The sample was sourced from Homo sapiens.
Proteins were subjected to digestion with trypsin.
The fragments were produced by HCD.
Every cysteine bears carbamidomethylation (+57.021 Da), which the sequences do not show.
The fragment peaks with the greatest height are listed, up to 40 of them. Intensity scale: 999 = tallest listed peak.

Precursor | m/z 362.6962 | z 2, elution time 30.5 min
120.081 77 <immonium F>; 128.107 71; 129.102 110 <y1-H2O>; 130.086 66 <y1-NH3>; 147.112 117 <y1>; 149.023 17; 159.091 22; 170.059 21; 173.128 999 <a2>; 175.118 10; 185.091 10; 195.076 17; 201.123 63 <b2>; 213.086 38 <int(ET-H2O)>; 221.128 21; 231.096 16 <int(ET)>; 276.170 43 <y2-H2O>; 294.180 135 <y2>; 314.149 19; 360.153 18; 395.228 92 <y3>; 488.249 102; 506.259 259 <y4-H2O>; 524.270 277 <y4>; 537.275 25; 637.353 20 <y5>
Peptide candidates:
  SIETFK, 0.99
Molecular formula: C33H53N7O11
Monoisotopic mass: 723.3803 Da
Mass error: -3.4 ppm
Share of listed intensity explained: 87%
Backbone bonds with an ion: 5 of 5